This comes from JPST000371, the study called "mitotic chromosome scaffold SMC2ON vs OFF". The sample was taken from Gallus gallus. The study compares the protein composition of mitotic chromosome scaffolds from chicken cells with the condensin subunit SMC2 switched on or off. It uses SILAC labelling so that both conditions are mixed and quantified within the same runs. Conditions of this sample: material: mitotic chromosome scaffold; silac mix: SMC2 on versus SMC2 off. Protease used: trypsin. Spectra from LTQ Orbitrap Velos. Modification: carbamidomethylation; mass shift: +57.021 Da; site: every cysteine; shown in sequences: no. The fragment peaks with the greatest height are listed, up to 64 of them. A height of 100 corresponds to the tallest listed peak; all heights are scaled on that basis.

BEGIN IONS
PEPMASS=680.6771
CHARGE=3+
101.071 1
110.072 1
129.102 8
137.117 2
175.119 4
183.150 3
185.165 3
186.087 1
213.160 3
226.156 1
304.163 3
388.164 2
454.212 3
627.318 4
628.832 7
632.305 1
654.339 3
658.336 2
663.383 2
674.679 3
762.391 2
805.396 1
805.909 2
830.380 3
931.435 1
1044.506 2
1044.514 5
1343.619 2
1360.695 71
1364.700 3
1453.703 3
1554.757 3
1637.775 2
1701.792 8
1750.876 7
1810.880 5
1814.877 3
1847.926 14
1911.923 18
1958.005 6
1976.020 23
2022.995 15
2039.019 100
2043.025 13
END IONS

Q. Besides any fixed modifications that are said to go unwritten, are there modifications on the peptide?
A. Yes, the peptide bears oxidation on M4.

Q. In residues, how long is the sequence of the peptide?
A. The peptide has 17 residues.

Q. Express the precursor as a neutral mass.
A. Subtract 1.00728 from the m/z and multiply the result by 3: 2039.009 Da.

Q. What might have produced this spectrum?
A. KPLM[Oxidation]TAEVPERTHTEER
Assignment confidence: almost certain
Not ruled out: none close

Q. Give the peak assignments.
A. 110.072 -> H immonium | 175.119 -> y1 | 226.156 -> b2 | 304.163 -> y2 | 627.318 -> y10²⁺ | 674.679 -> precursor-H2O³⁺ | 1453.703 -> y12 | 1554.757 -> y13 | 1701.792 -> y14 | 1750.876 -> y15-CH4SO | 1814.877 -> y15 | 1847.926 -> y16-CH4SO | 1911.923 -> y16

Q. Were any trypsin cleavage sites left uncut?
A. The missed-cleavage count is 1, with no cut after R11.

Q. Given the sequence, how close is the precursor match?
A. Referenced to the computed m/z of 680.6775, the error is -0.5 ppm.